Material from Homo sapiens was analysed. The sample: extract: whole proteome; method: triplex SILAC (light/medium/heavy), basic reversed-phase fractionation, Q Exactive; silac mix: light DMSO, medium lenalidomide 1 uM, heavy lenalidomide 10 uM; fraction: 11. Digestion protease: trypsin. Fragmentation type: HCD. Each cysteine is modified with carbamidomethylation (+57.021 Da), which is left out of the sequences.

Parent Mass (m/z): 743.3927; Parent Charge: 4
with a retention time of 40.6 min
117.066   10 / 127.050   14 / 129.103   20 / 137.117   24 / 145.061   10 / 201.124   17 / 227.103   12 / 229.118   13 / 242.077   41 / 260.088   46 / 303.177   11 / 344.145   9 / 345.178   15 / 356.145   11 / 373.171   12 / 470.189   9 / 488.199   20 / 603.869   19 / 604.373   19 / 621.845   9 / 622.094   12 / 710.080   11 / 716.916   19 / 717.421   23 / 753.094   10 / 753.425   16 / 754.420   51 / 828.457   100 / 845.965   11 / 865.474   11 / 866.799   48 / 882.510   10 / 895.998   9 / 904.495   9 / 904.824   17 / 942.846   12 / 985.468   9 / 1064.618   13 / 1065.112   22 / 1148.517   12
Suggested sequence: GSDLDPEEPIKVEEPEPVKKPPKEQR, strong
Molecular formula: C130H212N34O45; Monoisotopic mass: 2969.5346 Da; Precursor error: +2.4 ppm; Bond coverage: 12 of 25; Protein: SKA complex subunit 1 (SKA1, Q96BD8); Species: Homo sapiens; Observed mass: 2969.542 Da; Stretches of unproven order: G1-S2, P6-E7, P9-V12, P15-E16, P17-K19, P21-E24, Q25-R26
Fragment ions: 117.066 [a2], 127.050 [b2-H2O], 145.061 [b2], 201.124 [internal-DL-CO], 227.103 [internal-PE], 229.118 [internal-DL], 242.077 [b3-H2O], 260.088 [b3], 303.177 [y2], 344.145 [internal-DLD], 345.178 [a4], 356.145 [internal-PEE], 373.171 [b4], 470.189 [b5-H2O], 488.199 [b5], 603.869 [y10++], 604.373 [y10++ 13C], 710.080 [y18+++], 716.916 [y12++], 717.421 [y12++ 13C], 753.094 [y19+++], 753.425 [y19+++ 13C], 754.420 [y6], 828.457 [y21+++], 845.965 [y14++], 866.799 [y22+++], 882.510 [y7], 904.495 [y23+++], 904.824 [y23+++ 13C], 942.846 [y24+++], 1064.618 [y18++], 1065.112 [y18++ 13C]